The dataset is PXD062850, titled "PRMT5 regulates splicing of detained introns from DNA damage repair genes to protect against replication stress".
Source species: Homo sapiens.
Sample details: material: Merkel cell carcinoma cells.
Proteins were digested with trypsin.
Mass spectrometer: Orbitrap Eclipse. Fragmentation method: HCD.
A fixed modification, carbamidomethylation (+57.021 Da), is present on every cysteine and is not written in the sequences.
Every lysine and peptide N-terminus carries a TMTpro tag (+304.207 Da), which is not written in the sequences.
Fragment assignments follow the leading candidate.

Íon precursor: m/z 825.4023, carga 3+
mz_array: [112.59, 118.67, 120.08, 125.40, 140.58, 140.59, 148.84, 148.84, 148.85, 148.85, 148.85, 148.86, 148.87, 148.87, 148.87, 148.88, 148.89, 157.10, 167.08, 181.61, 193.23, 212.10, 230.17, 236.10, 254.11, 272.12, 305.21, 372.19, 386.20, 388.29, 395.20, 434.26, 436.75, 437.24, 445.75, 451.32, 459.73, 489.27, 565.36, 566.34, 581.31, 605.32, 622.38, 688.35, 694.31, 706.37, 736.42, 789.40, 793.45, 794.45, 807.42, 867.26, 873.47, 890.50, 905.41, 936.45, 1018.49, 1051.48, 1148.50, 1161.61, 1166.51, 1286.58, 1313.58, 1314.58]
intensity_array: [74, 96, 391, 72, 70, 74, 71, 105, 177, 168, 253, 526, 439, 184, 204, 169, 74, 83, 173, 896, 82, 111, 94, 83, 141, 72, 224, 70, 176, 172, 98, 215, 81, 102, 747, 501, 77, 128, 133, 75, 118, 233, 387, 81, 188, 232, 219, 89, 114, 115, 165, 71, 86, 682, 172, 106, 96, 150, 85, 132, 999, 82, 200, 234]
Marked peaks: 120.08 = immonium F, 254.11 = internal PSS-H2O, 272.12 = internal PSS, 305.21 = whole tag, 434.26 = b1, 437.24 = y6-NH3^2, 445.75 = y6^2, 451.32 = y1, 489.27 = y7^2, 565.36 = y2, 581.31 = y9^2, 605.32 = b3, 622.38 = y3, 688.35 = b4-H2O, 706.37 = b4, 736.42 = y4, 789.40 = b5-H2O, 793.45 = y5, 794.45 = y5 13C, 807.42 = b5, 873.47 = y6-NH3, 890.50 = y6, 936.45 = b6, 1051.48 = b7, 1148.50 = b8-H2O, 1161.61 = y9, 1166.51 = b8, 1313.58 = b9, 1314.58 = b9 13C
Best candidate: EGNTTEDDFPSSPGNGNK (very high)
Calculated mass: 2473.1854 Da; Precursor error: -0.1 ppm; Matched intensity: 56%; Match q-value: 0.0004; Precursor neutral mass: 2473.185 Da; Residues the ladder does not order: G2-N3, P10-S11